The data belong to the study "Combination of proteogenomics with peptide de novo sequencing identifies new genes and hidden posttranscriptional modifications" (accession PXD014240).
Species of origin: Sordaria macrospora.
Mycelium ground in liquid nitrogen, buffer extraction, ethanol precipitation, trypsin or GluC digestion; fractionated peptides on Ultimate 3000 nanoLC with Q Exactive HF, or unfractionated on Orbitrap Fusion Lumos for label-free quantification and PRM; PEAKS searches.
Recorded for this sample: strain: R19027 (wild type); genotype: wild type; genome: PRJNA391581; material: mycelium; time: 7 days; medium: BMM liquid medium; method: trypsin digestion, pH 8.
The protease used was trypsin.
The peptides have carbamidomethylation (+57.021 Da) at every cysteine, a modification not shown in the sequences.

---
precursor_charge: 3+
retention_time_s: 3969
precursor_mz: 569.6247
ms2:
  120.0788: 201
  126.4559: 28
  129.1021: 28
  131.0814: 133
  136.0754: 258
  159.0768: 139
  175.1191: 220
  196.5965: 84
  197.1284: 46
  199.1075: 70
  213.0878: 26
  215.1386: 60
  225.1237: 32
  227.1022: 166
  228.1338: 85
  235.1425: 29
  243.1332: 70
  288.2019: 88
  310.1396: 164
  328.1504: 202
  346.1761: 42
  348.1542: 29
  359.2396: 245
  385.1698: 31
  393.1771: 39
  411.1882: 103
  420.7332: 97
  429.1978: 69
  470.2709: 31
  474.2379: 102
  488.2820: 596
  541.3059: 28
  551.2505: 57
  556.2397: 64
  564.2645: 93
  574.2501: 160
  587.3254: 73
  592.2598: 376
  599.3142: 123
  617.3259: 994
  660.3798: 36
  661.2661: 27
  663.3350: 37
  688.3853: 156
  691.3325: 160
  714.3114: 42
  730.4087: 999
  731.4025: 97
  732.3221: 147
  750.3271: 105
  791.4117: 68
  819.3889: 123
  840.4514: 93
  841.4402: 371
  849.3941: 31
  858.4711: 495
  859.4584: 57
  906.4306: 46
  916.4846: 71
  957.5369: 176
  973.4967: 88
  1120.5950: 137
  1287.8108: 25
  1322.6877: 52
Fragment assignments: y1 (175.1191), y2 (288.2019), y3 (359.2396), y4 (488.2820), y5 (617.3259), y6 (730.4087), y7 (858.4711), y8 (957.5369), y9 (1120.5950), y11 (1322.6877), b2 (159.0768), b4 (385.1698), b7 (750.3271), b8 (849.3941), y4-18 (470.2709), y5-18 (599.3142), y7-18 (840.4514), y7-17 (841.4402), y7-18^2+ (420.7332), b7-18 (732.3221), a2 (131.0814), a3 (228.1338), int PE-28 (199.1075), int LE-28 (215.1386), int LE-18 (225.1237), int PE (227.1022), int LE (243.1332), int PET-18 (310.1396), int PET (328.1504), int PETT (429.1978), int PETTY (592.2598), int PETTYV (691.3325), Y immonium (136.0754)
Ranked matches:
  ASPETTYVQLEEALR, probability 99%
Mods: none | Molecular formula: C74H119N19O27 | Calculated mass: 1705.8523 Da | Backbone bonds with an ion: 11 of 14 | Protein: CCHC-type domain-containing protein (SMACR_05545, A0A8S8ZXH3) | Residues: 144-158 | Protein's organism: Sordaria macrospora | Measured neutral mass: 1705.852 Da | Order not fixed by the main ion series: A1-S2, P3-E4